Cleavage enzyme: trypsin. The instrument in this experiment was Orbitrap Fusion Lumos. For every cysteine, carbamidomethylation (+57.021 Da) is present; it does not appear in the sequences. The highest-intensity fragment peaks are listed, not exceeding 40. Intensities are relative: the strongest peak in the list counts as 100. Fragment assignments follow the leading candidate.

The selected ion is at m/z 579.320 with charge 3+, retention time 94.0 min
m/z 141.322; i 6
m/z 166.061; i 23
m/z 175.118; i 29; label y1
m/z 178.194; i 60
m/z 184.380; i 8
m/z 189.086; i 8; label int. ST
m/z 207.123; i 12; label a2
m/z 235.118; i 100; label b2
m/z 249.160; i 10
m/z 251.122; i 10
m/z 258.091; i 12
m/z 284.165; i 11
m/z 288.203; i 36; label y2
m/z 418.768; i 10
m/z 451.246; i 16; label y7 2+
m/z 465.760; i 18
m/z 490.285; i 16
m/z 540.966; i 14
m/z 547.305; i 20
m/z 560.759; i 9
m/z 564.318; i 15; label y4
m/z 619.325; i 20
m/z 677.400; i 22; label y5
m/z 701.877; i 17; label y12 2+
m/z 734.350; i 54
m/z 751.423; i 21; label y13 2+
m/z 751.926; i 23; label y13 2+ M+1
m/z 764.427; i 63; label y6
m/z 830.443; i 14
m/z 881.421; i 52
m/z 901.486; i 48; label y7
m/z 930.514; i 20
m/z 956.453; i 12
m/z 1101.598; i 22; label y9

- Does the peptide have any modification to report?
  No modifications to list.

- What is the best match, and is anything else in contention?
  {"PHVSTLSLHSLFELR": "firm, 99%"}

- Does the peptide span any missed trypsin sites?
  Missed cleavages: none.

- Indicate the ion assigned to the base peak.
  What appears at m/z 235.118 is b2, namely the first 2 residues (PH), charge 1+.